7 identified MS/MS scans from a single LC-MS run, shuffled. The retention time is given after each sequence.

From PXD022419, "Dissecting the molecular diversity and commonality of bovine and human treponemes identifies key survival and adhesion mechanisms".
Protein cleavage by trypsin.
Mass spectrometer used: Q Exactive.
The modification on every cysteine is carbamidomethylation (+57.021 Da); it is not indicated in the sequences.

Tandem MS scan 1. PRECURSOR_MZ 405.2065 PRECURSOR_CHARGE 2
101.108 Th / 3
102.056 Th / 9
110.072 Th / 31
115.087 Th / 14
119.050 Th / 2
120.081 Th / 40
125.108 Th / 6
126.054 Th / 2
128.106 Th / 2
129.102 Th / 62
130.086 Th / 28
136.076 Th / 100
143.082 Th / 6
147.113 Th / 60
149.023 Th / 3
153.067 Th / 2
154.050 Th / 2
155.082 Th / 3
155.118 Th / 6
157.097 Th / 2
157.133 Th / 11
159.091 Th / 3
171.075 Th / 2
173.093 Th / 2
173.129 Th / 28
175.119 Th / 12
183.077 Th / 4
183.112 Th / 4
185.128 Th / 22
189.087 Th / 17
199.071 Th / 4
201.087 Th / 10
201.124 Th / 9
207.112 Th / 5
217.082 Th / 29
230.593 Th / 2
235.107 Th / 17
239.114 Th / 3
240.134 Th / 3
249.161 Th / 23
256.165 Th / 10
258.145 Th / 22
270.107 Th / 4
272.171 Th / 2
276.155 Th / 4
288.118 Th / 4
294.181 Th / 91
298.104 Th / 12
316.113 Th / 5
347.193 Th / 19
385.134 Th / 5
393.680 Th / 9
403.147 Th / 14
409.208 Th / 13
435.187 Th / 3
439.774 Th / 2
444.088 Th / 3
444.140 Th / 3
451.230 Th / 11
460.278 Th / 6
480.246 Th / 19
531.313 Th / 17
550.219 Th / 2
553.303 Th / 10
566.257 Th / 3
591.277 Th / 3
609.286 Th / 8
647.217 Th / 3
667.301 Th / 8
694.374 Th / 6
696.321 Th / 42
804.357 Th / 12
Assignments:
K immonium: 101.108
E immonium: 102.056
F immonium: 120.081
y1-H2O: 129.102
y1-NH3: 130.086
y1: 147.113
a2: 173.129
b2-H2O: 183.112
b2: 201.124
internal SEA-H2O: 270.107
internal SEA: 288.118
y2: 294.181
internal EAD-H2O: 298.104
internal EAD: 316.113
internal SEAD: 403.147
y3: 409.208
y4: 480.246
y5-H2O: 591.277
y5: 609.286
y6: 696.321
Proposed sequence: LSEADFK
Probability: 99%
Not ruled out: n/a
tR = 33.2 min

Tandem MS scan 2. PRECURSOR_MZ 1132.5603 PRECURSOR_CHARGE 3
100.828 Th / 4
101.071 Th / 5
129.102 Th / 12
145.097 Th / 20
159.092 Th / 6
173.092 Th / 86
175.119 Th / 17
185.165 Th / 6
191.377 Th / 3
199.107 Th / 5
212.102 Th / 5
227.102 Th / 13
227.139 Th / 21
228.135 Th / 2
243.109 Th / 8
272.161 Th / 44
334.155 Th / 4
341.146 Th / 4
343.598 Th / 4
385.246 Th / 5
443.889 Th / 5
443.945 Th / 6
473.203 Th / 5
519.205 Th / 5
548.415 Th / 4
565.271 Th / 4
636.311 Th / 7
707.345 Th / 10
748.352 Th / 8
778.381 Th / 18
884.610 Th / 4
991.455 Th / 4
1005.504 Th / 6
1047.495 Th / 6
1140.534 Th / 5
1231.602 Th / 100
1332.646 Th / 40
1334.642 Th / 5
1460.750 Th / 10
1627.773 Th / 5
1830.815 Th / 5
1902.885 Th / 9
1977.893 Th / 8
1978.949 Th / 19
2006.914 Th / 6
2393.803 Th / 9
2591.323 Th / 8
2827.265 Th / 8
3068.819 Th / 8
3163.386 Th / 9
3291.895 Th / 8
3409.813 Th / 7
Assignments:
Q immonium: 101.071
a2: 145.097
W immonium: 159.092
b2: 173.092
y1: 175.119
internal TP: 199.107
internal NP: 212.102
internal PE: 227.102
internal IN: 228.135
internal NQ: 243.109
b3: 272.161
internal FW: 334.155
internal NPE: 341.146
b4: 385.246
internal PEYE: 519.205
y4: 565.271
y5: 636.311
y6: 707.345
internal PEYEKT: 748.352
y7: 778.381
y9: 1005.504
y11: 1231.602
y12: 1332.646
y22++: 1334.642
y13: 1460.750
y17: 1978.949
Proposed sequence: TAVINQTELFWNPEYEKTPENIAAAFQDR
Probability: 99%
Not ruled out: n/a
tR = 72.4 min

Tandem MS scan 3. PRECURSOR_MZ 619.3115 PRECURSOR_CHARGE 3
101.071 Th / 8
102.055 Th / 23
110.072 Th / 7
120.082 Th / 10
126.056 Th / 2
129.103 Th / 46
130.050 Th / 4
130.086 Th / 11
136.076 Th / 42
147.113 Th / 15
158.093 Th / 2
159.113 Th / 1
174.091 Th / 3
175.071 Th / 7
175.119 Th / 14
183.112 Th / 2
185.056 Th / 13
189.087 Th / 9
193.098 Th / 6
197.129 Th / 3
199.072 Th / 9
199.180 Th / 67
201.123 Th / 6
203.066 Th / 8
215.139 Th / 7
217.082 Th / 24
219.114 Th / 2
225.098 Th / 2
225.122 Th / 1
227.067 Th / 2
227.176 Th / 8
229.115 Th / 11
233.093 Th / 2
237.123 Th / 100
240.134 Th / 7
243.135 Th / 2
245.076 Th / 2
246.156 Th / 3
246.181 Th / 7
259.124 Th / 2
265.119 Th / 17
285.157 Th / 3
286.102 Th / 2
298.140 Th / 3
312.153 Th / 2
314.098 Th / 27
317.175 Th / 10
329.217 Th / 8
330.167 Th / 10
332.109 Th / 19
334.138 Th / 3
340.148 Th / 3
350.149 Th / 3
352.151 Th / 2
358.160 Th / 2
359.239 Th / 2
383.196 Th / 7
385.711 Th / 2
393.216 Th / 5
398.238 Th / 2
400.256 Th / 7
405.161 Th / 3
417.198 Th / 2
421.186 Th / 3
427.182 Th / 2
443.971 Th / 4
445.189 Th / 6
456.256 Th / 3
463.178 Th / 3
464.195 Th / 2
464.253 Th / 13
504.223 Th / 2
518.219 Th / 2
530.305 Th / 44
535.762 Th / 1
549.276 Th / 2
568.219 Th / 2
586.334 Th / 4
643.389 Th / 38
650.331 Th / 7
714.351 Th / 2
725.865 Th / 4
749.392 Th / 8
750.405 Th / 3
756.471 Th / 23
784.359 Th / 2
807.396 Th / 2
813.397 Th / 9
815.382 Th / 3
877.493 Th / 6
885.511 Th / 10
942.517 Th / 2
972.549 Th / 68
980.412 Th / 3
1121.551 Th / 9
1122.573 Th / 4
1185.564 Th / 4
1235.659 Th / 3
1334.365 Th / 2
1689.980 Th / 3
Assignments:
E immonium: 102.055
y1-H2O: 129.103
y1-NH3: 130.086
Y immonium: 136.076
y1: 147.113
a2: 199.180
b2: 227.176
y2: 246.181
internal SEI-H2O: 312.153
internal DSE-H2O: 314.098
y3-CH4SO: 329.217
internal SEI: 330.167
internal DSE: 332.109
internal EID-H2O: 340.148
internal EID: 358.160
y3: 393.216
y4-CH4SO: 400.256
internal WAM[Oxidation]: 405.161
internal YWA: 421.186
y4: 464.253
internal YWAM[Oxidation]: 568.219
y5-CH4SO: 586.334
y5: 650.331
y11++: 714.351
y6: 813.397
y13++: 815.382
y7-CH4SO: 877.493
y9: 1185.564
Proposed sequence: IIDSEIDEKYWAM[Oxidation]VK
Probability: 99%
Not ruled out: n/a
Apparently also in the isolation window: TYSELIGNIAR [z=2] - y1 175.119, y2 246.156, b2 265.119, b3 352.151, y3 359.239, y5 530.305, y6 643.389, y7 756.471, y8 885.511, y9 972.549
tR = 51.7 min

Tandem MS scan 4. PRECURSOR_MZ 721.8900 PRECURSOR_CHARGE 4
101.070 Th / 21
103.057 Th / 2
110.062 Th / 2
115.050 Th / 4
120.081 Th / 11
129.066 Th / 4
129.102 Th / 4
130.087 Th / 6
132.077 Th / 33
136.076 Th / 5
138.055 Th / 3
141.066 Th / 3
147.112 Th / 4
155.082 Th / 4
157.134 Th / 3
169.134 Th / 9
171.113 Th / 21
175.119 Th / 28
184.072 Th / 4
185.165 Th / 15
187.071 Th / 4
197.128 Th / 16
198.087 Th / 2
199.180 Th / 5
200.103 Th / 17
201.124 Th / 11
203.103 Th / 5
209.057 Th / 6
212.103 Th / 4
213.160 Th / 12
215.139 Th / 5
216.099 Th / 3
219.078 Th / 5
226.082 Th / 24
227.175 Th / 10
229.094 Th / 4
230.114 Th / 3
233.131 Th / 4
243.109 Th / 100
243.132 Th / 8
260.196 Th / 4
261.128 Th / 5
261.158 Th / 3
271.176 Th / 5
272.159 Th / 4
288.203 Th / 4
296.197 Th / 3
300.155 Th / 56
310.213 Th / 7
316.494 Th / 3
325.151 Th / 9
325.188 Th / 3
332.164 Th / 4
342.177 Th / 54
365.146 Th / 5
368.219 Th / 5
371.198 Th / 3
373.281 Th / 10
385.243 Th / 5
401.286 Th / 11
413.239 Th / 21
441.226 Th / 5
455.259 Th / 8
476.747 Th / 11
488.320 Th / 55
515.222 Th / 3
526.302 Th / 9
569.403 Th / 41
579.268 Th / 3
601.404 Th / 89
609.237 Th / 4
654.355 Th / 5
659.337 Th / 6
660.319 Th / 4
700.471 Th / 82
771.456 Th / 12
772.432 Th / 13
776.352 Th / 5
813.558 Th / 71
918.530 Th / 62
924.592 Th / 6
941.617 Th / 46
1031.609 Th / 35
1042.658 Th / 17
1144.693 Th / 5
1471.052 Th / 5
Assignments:
Q immonium: 101.070
y1: 175.119
internal VL-CO: 185.165
internal QS-H2O: 198.087
internal LL-CO: 199.180
internal AQ: 200.103
internal LS: 201.124
internal TQ-H2O: 212.103
internal VL: 213.160
internal QS: 216.099
internal AM[Oxidation]: 219.078
b2-NH3: 226.082
internal LL: 227.175
internal NN: 229.094
internal TQ: 230.114
internal M[Oxidation]L-CO: 233.131
b2: 243.109
internal M[Oxidation]L: 261.128
y2-NH3: 271.176
y2: 288.203
b3-NH3: 325.151
internal AM[Oxidation]L: 332.164
b3: 342.177
y3: 401.286
b4: 455.259
y4: 488.320
b5: 526.302
y5: 601.404
b6: 654.355
y6: 700.471
y7: 813.558
y8-NH3: 924.592
y8: 941.617
y9: 1042.658
Proposed sequence: NQVLAQSGTAM[Oxidation]LAQANNNTQLVLSLLR
Probability: 99%
Not ruled out: n/a
Apparently also in the isolation window: LGELLFSDPVLLK [z=2] - y1 147.112, b2 171.113, y2 260.196, b3 300.155, y3 373.281, b4 413.239, y5 569.403, y8 918.530, y9 1031.609, y10 1144.693
tR = 73.8 min

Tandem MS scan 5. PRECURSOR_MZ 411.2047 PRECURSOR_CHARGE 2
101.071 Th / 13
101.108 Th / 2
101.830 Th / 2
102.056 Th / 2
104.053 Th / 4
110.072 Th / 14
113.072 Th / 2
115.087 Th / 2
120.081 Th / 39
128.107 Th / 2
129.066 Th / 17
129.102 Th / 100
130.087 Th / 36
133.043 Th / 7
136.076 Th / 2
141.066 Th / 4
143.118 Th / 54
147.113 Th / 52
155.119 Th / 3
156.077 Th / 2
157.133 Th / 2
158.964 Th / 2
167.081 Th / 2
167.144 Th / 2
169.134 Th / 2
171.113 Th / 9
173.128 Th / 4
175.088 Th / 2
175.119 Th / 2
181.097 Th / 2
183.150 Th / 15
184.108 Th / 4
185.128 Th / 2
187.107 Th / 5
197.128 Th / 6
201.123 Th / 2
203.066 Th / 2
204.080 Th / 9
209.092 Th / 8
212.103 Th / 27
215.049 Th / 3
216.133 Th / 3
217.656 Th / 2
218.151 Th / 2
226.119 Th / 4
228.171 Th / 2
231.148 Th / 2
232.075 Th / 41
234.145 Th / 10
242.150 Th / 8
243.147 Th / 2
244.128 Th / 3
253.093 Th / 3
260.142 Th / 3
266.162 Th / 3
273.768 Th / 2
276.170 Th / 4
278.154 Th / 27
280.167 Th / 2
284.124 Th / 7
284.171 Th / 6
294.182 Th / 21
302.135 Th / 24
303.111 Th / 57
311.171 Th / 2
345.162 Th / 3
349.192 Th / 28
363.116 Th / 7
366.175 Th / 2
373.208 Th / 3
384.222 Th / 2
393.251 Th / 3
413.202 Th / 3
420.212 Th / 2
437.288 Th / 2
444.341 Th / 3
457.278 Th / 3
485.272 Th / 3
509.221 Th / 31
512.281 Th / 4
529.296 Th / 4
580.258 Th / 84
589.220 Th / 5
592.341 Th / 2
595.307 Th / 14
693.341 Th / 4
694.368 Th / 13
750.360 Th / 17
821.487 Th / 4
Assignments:
a2: 101.071
K immonium: 101.108
M immonium: 104.053
b2: 129.066
y1-H2O: 129.102
y1-NH3: 130.087
C(cam) immonium: 133.043
y1: 147.113
b3: 242.150
y2-H2O: 260.142
y2: 278.154
internal ACA: 303.111
internal IAC: 345.162
y3: 349.192
internal CAM: 363.116
y4: 509.221
y5: 580.258
y6: 693.341
y7: 750.360
Proposed sequence: AGIACAMK
Probability: 99%
Not ruled out: n/a
tR = 25.7 min

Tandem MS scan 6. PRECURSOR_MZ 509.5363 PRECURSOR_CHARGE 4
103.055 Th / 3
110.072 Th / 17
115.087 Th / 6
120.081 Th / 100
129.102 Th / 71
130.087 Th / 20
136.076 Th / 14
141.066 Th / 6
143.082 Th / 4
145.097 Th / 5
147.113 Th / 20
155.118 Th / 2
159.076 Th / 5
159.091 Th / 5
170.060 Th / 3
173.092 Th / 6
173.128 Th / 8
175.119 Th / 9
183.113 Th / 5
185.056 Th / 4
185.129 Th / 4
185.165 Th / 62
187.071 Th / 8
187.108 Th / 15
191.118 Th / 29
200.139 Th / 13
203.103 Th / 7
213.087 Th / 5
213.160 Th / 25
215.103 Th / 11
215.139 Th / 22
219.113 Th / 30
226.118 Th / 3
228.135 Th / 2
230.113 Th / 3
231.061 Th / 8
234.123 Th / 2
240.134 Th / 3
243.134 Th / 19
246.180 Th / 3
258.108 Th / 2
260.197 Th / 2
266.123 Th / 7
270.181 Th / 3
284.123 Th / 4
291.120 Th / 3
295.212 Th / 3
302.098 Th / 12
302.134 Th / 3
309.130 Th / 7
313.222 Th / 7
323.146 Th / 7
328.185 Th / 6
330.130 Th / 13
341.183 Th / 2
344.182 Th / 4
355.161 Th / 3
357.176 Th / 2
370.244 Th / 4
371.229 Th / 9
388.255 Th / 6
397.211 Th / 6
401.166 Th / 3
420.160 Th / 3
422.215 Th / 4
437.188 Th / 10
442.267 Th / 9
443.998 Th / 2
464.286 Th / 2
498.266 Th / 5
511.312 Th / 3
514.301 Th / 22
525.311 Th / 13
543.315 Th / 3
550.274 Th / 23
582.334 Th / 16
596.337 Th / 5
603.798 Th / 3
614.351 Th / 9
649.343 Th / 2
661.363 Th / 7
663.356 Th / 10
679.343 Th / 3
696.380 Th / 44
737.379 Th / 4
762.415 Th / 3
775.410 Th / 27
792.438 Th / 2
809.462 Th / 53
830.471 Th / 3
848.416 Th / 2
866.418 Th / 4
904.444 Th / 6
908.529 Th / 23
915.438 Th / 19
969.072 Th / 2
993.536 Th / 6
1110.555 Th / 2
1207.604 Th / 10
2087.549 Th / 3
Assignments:
H immonium: 110.072
y1-H2O: 129.102
y1-NH3: 130.087
y1: 147.113
b2-NH3: 183.113
b2: 200.139
internal AAD: 258.108
y2: 260.197
internal ETA-H2O: 284.123
b3-H2O: 295.212
internal ADD: 302.098
internal ETA: 302.134
internal NGH: 309.130
b3: 313.222
internal GHQ: 323.146
internal DVL: 328.185
internal DDV: 330.130
internal IET: 344.182
y3-H2O: 370.244
y3-NH3: 371.229
y3: 388.255
internal ADDV: 401.166
internal INGH: 422.215
internal NGHQ: 437.188
b4: 442.267
y9++: 511.312
y4: 525.311
b5: 543.315
y5: 582.334
b6-H2O: 596.337
b6: 614.351
b13-H2O++: 661.363
y6-NH3: 679.343
y6: 696.380
y7-NH3: 792.438
y7: 809.462
y8: 908.529
b9: 915.438
b11-NH3: 1110.555
Proposed sequence: AKIETAADDVLVINGHQIK
Probability: 99%
Not ruled out: n/a
tR = 44.7 min

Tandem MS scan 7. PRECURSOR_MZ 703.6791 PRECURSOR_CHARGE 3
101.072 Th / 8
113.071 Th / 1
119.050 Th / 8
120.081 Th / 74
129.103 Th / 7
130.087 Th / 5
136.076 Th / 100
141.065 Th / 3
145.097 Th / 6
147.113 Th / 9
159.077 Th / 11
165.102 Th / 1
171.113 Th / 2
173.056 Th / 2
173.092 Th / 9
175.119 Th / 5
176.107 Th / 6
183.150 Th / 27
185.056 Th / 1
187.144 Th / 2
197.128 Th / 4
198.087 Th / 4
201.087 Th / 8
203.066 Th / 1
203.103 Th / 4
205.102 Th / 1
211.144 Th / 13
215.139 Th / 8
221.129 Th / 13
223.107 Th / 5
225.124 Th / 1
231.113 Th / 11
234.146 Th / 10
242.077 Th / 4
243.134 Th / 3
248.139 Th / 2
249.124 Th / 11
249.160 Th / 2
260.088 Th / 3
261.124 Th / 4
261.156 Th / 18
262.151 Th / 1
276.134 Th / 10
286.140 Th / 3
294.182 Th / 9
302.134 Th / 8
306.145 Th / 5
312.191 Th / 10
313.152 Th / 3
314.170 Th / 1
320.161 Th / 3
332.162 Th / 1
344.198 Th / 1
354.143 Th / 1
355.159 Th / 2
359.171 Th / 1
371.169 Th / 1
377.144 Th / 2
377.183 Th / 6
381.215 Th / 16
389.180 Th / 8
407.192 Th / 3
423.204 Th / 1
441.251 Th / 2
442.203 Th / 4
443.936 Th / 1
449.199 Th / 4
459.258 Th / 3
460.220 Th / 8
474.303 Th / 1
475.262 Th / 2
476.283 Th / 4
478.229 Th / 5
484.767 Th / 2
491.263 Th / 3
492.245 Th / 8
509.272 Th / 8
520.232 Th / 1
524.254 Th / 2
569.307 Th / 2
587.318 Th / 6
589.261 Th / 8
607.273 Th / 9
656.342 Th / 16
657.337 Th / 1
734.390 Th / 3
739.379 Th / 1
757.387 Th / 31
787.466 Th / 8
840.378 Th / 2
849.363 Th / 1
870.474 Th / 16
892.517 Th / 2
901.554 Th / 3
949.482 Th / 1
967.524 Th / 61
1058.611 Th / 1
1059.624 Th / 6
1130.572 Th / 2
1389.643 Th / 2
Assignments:
Q immonium: 101.072
F immonium: 120.081
y1-H2O: 129.103
y1-NH3: 130.087
Y immonium: 136.076
b2-H2O: 141.065
internal TA-CO: 145.097
y1: 147.113
b2: 159.077
internal IG: 171.113
internal GD: 173.056
internal TA: 173.092
internal PL-CO: 183.150
internal DS-H2O: 185.056
internal LT-CO: 187.144
internal LT-H2O: 197.128
internal AE: 201.087
internal DS: 203.066
internal PL: 211.144
internal LT: 215.139
internal FT-CO: 221.129
internal EI-H2O: 225.124
internal FT-H2O: 231.113
y2: 234.146
internal GDS-H2O: 242.077
internal EI: 243.134
internal FQ-CO: 248.139
internal FT: 249.124
internal GDS: 260.088
internal YP: 261.124
internal FQ: 276.134
internal IGD: 286.140
internal PLT-H2O: 294.182
internal TAE: 302.134
b3: 306.145
internal PLT: 312.191
internal AEI: 314.170
y5-NH3++: 320.161
internal TFQ-H2O: 359.171
internal TFQ: 377.183
y3: 381.215
b4-H2O: 389.180
b4: 407.192
internal FQF: 423.204
internal PLTF: 459.258
b5-H2O: 460.220
y8-H2O++: 475.262
b5: 478.229
y4-H2O: 491.263
y4-NH3: 492.245
y4: 509.272
internal TFQF: 524.254
internal PLTFQ: 587.318
b6-H2O: 589.261
b6: 607.273
y5: 656.342
internal PLTFQF: 734.390
y6-H2O: 739.379
y6: 757.387
y7: 870.474
y8: 967.524
Proposed sequence: SAFTAEIGDSYPLTFQFSK
Probability: 99%
Not ruled out: n/a
tR = 71.2 min